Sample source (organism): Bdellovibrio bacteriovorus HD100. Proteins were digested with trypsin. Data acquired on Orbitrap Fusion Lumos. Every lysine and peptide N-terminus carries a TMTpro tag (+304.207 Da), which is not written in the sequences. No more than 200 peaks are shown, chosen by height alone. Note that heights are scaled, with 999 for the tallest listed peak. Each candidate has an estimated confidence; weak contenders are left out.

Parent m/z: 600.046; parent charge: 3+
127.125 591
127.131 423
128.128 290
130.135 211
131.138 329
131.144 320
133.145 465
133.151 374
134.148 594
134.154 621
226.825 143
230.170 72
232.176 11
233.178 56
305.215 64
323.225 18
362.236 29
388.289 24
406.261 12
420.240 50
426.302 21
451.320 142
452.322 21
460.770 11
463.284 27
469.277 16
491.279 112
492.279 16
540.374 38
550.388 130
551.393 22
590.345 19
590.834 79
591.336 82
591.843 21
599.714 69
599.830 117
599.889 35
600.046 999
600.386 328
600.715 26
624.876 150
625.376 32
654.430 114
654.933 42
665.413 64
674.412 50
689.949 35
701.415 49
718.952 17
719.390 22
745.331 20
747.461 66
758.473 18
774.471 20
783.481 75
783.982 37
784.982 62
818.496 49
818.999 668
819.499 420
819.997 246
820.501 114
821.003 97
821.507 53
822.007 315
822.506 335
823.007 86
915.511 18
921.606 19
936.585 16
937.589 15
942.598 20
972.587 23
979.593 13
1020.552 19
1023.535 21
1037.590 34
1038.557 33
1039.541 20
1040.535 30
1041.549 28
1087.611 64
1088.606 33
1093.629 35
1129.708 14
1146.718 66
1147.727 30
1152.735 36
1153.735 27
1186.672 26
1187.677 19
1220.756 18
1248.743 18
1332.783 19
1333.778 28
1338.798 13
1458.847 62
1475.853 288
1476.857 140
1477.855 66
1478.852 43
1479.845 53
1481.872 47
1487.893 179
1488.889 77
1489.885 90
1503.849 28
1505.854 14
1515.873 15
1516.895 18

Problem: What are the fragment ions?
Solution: 600.046 (precursor^3+); 134.154 (reporter ion); 134.148 (reporter ion); 127.125 (reporter ion); 133.145 (reporter ion); 127.131 (reporter ion); 133.151 (reporter ion); 131.138 (reporter ion); 600.386 (precursor^3+ 13C); 131.144 (reporter ion); 128.128 (reporter ion); 130.135 (reporter ion); 624.876 (b6^2+); 451.320 (y1); 550.388 (y2); 654.430 (y6^2+); 491.279 (b2); 665.413 (y3); 305.215 (tag ion); 674.412 (b7^2+); 701.415 (b4); 654.933 (y6^2+ 13C); 625.376 (b6^2+ 13C); 362.236 (b1); 463.284 (a2); 600.715 (precursor^3+ 13C2); 551.393 (y2 13C); 452.322 (y1 13C); 1220.756 (a6); 758.473 (int. PIKD); 1248.743 (b6); 718.952 (y7^2+); 492.279 (b2 13C)

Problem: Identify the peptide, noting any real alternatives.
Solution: GEPIKDVK
Confidence: 0.99

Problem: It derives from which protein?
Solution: tRNA-dihydrouridine synthase (Bd0136, Q6MRF1), residues 243 to 250.

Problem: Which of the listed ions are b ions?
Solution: b1, b2, b4, b6 and b7.

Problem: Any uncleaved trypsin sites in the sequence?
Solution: Missed after K5; count 1.

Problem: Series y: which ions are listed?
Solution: y1, y2, y3, y6 and y7.